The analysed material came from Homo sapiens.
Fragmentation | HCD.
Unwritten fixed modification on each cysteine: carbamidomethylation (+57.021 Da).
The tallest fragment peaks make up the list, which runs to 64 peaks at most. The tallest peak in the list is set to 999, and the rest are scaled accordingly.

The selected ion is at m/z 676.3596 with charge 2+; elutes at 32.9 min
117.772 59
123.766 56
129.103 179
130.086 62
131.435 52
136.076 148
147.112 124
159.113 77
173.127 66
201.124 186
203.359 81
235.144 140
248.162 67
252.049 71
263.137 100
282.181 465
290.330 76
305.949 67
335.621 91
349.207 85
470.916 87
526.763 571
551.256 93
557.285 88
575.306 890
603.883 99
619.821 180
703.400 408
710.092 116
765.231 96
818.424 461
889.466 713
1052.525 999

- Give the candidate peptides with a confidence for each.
  LSVYADKPETTK, 0.99

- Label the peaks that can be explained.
  129.103 [y1-H2O]; 130.086 [y1-NH3]; 136.076 [immonium Y]; 147.112 [y1]; 173.127 [a2]; 201.124 [b2]; 235.144 [VY-CO internal]; 248.162 [y2]; 263.137 [VY internal]; 282.181 [b3-H2O]; 349.207 [y3]; 526.763 [y9++]; 557.285 [y5-H2O]; 575.306 [y5]; 619.821 [y11++]; 703.400 [y6]; 818.424 [y7]; 889.466 [y8]; 1052.525 [y9]

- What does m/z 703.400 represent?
  Identity of m/z 703.400: y6 - the last 6 residues (KPETTK), charge 1+.

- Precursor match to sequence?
  The theoretical m/z is 676.3588, which gives an error of +1.1 ppm.

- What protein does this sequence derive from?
  Alpha-1-acid glycoprotein 1 (ORM1, P02763), residues 142 to 153.